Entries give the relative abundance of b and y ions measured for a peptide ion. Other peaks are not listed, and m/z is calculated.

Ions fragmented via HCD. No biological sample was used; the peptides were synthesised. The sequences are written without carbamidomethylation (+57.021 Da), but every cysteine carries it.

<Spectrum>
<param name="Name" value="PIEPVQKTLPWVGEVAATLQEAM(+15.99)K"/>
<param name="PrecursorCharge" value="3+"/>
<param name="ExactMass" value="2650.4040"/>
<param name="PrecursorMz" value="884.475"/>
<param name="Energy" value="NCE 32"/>
<peak_mz>1645.825 1388.794 1362.693 1263.625 1206.604 1156.620 1079.599 1077.561 1006.593 978.492 907.455 893.509 836.418 787.932 735.371 723.411 694.900 664.366 645.366 622.286 552.327 536.308 494.228 454.231 365.185 340.187 294.148 211.144 147.113</peak_mz>
<i>123 67 86 462 82 78 56 145 240 495 380 102 265 158 179 84 166 151 107 198 51 118 140 45 124 1000 137 793 191</i>
<annotation>"y15" "b12" "y13" "y12" "y11" "y21²⁺" "b20²⁺" "y10" "b9" "y9" "y8" "b8" "y7" "b14²⁺" "y6" "b13²⁺" "b12²⁺" "b6" "b11²⁺" "y5" "b10²⁺" "b5" "y4" "y8²⁺" "y3" "b3" "y2" "b2" "y1"</annotation>
</Spectrum>

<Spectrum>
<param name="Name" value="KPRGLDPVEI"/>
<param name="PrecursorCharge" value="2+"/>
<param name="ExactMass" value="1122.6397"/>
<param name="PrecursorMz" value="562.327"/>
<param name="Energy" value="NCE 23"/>
<peak_mz>995.552 992.552 863.510 667.389 498.280 496.780 457.266 432.259 382.724 261.145 132.102</peak_mz>
<i>48 89 343 460 40 1000 337 282 36 137 68</i>
<annotation>"y9" "b9" "b8" "b6" "y9²⁺" "b9²⁺" "y4" "b8²⁺" "b7²⁺" "y2" "y1"</annotation>
</Spectrum>

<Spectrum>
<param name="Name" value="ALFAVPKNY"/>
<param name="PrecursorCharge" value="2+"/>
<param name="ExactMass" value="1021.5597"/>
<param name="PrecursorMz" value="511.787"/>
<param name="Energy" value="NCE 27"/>
<peak_mz>951.530 841.493 838.446 691.377 620.340 521.272 502.302 424.219 419.727 403.234 332.197 310.674 296.124 185.128 182.081</peak_mz>
<i>5 25 306 236 304 1000 44 41 77 163 203 22 37 252 42</i>
<annotation>"y8" "b8" "y7" "y6" "y5" "y4" "b5" "y3" "y7²⁺" "b4" "b3" "y5²⁺" "y2" "b2" "y1"</annotation>
</Spectrum>

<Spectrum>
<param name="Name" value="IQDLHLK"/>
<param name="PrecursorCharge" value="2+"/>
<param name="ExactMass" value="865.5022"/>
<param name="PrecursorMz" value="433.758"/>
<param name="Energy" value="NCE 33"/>
<peak_mz>753.425 625.367 607.320 510.340 397.256 357.177 304.164 260.197 242.150 147.113</peak_mz>
<i>795 1000 228 244 298 90 107 201 297 900</i>
<annotation>"y6" "y5" "b5" "y4" "y3" "b3" "b5²⁺" "y2" "b2" "y1"</annotation>
</Spectrum>

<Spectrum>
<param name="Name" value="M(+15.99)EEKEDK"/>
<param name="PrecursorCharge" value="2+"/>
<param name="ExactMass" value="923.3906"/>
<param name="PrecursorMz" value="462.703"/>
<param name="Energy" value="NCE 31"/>
<peak_mz>777.362 663.265 648.320 406.128 391.182 262.140 147.113</peak_mz>
<i>574 423 580 380 347 1000 809</i>
<annotation>"y6" "b5" "y5" "b3" "y3" "y2" "y1"</annotation>
</Spectrum>